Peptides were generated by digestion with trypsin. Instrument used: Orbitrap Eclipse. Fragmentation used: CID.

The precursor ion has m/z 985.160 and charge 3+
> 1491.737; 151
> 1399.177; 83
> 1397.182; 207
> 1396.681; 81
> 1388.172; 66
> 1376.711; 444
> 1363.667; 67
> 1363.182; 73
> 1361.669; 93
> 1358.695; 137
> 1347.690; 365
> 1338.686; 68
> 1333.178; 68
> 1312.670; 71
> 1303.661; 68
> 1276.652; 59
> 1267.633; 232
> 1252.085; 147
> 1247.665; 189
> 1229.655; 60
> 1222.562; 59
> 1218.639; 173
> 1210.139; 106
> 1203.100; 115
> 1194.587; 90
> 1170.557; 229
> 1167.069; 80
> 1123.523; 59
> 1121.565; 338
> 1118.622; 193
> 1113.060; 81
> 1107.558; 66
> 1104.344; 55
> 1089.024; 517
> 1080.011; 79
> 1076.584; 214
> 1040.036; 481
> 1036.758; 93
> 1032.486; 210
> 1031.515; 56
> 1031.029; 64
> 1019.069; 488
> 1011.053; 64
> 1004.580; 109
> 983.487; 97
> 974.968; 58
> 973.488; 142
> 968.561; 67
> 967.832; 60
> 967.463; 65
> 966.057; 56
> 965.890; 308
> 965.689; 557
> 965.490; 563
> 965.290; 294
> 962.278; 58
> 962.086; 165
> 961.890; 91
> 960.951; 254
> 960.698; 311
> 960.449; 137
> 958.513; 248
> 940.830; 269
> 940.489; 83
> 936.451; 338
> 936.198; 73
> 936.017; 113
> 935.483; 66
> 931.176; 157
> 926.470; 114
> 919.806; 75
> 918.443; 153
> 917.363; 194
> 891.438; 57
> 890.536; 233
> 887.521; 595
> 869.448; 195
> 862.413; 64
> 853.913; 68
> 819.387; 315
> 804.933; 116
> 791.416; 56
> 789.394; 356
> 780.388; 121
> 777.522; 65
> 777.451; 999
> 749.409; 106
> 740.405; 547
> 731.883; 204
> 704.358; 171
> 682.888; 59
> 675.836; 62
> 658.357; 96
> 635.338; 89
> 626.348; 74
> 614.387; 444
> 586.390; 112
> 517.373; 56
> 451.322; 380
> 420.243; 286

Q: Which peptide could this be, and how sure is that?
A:
1) (tmtpro)-DTNS(ph)DK(tmtpro)IDEENNIYYK(tmtpro) 0.85
2) (tmtpro)-DT(ph)NSDK(tmtpro)IDEENNIYYK(tmtpro) 0.10

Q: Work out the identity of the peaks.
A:
420.243,b1
451.322,y1
614.387,y2
626.348,b6-H3PO4++
635.338,b3
682.888,b7-H3PO4++
704.358,b4-H3PO4
731.883,b7++
740.405,b8-H3PO4++
777.451,y3
780.388,b8-H2O++
789.394,b8++
804.933,b9-H3PO4++
819.387,b5-H3PO4
853.913,b9++
869.448,b10-H3PO4++
890.536,y4
917.363,b5
918.443,b10++
926.470,b11-H3PO4++
983.487,b12-H3PO4++
1004.580,y5
1019.069,y11++
1032.486,b12++
1040.036,b13-H3PO4++
1076.584,y12++
1080.011,b13-H2O++
1089.024,b13++
1118.622,y6
1121.565,b14-H3PO4++
1170.557,b14++
1203.100,b15-H3PO4++
1218.639,y15-H3PO4++
1229.655,y7-H2O
1247.665,y7
1252.085,b15++
1267.633,y15++
1358.695,y8-H2O
1376.711,y8
1491.737,y9

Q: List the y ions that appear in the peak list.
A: y1, y2, y3, y4, y5, y6, y7, y8, y9, y11, y12 and y15.